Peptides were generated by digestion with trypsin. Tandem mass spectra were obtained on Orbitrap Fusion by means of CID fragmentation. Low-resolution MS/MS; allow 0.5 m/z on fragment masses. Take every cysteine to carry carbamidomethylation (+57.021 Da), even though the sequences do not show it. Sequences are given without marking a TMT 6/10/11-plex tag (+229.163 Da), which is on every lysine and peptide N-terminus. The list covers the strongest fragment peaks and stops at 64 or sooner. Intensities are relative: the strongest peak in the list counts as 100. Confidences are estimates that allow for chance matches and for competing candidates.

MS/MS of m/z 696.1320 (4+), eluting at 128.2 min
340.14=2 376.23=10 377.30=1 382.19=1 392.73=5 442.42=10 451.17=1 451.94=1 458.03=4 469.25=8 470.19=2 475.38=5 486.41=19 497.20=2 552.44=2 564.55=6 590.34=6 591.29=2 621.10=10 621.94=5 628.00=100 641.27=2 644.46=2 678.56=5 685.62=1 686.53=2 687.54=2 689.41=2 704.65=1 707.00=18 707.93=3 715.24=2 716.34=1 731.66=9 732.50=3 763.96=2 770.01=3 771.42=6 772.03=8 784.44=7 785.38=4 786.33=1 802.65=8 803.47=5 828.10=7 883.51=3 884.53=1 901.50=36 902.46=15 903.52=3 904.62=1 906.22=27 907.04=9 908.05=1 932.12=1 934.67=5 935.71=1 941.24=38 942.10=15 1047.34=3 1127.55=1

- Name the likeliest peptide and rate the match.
  GEIDASVPELEGDLRGPQVDVK (almost certain, 99%)

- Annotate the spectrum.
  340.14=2[unknown] 376.23=10[y_1] 377.30=1[y_1 M+1] 382.19=1[unknown] 392.73=5[unknown] 442.42=10[unknown] 451.17=1[unknown] 451.94=1[unknown] 458.03=4[y_6 2+] 469.25=8[unknown] 470.19=2[unknown] 475.38=5[y_2] 486.41=19[y_7 2+] 497.20=2[unknown] 552.44=2[unknown] 564.55=6[unknown] 590.34=6[y_3] 591.29=2[y_3 M+1] 621.10=10[y_9 2+ or b_10 2+] 621.94=5[unknown] 628.00=100[y_15 3+] 641.27=2[unknown] 644.46=2[unknown] 678.56=5[y_10 2+] 685.62=1[unknown] 686.53=2[unknown] 687.54=2[unknown] 689.41=2[y_4] 704.65=1[unknown] 707.00=18[y_11 2+] 707.93=3[unknown] 715.24=2[unknown] 716.34=1[unknown] 731.66=9[unknown] 732.50=3[unknown] 763.96=2[unknown] 770.01=3[unknown] 771.42=6[unknown] 772.03=8[unknown] 784.44=7[b_6-H2O] 785.38=4[b_6-H2O M+1] 786.33=1[unknown] 802.65=8[unknown] 803.47=5[unknown] 828.10=7[unknown] 883.51=3[unknown] 884.53=1[unknown] 901.50=36[b_7] 902.46=15[b_7 M+1] 903.52=3[unknown] 904.62=1[unknown] 906.22=27[b_15 2+] 907.04=9[unknown] 908.05=1[unknown] 932.12=1[unknown] 934.67=5[b_16 2+] 935.71=1[unknown] 941.24=38[y_15 2+] 942.10=15[unknown] 1047.34=3[b_18 2+] 1127.55=1[unknown]

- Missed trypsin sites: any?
  1, located after R15.

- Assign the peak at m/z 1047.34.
  Assignment for m/z 1047.34: b_18 2+, i.e. the first 18 residues (GEIDASVPELEGDLRGPQ), charge 2+.

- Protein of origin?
  Neuroblast differentiation-associated protein AHNAK (AHNAK, Q09666), residues 1797 to 1818.

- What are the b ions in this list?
  b7, b15, b16 and b18.